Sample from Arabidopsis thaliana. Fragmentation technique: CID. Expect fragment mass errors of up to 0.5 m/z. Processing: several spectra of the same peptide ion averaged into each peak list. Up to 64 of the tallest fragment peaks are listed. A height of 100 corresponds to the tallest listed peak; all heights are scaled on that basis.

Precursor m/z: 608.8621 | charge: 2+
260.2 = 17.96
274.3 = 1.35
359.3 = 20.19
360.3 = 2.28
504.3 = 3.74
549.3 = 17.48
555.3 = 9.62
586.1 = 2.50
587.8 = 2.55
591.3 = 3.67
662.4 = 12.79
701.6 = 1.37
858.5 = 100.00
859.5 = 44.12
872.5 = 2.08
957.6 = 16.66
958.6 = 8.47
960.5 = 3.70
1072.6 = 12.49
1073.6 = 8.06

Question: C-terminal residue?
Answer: Arginine (R)

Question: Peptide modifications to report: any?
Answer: Yes; an iTRAQ 4-plex tag on the N-terminus.

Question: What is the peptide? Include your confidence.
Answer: {"(+144.10)-DVPVIGFIGR": "99%"}

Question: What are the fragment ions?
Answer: y5 = 549.3, y6 = 662.4, y8 = 858.5, y9 = 957.6, b1 = 260.2, b2 = 359.3, b4 = 555.3, b7 = 872.5, b2 M+1 = 360.3, y8 M+1 = 859.5, y9 M+1 = 958.6

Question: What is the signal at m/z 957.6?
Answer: It is y9 at m/z 957.6: the last 9 residues (VPVIGFIGR), charge 1+.